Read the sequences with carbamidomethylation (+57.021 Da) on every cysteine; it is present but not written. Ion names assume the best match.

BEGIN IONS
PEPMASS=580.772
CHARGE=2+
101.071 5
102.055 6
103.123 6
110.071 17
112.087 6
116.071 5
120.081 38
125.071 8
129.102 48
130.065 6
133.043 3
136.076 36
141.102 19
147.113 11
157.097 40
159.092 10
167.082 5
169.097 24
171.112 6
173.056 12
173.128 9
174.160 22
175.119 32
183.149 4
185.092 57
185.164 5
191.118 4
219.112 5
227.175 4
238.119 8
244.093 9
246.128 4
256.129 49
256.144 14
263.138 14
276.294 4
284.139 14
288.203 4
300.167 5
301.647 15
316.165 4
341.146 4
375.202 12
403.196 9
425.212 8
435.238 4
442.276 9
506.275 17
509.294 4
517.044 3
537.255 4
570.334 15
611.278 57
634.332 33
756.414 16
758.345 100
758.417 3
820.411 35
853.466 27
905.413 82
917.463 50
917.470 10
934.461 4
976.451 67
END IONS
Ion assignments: 102.055 = imm(E), 112.087 = imm(R-NH3), 120.081 = imm(F), 136.076 = imm(Y), 141.102 = int PA-CO, 157.097 = a2, 167.082 = b2-H2O, 169.097 = int PA, 175.119 = y1, 185.092 = b2, 191.118 = int AF-CO, 219.112 = int AF, 238.119 = b3-H2O, 256.129 = b3, 316.165 = int PAF, 375.202 = a4, 403.196 = b4, 425.212 = y3, 537.255 = y9++, 611.278 = y5, 758.345 = y6, 905.413 = y7, 976.451 = y8
Proposed sequence: SPAFFGEYSR (very high)
Modifications: none; Molecular formula: C54H73N13O16; Monoisotopic mass: 1159.5298 Da; From protein: Coagulation factor VII-like (LOC121393819, A0A1L8GAX6); Taxon: Xenopus laevis; Measured neutral mass: 1159.529 Da

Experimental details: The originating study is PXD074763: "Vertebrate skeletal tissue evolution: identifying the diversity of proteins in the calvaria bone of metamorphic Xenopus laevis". Material from Xenopus laevis was analysed. Sample details: material: calvaria bone (frontoparietal); time: stage NF60 (metamorphic tadpole). Proteins were subjected to digestion with trypsin. The instrument used was Q Exactive HF-X. The peak lists were processed by MaxQuant, which moves fragments of known charge to their 1+ m/z.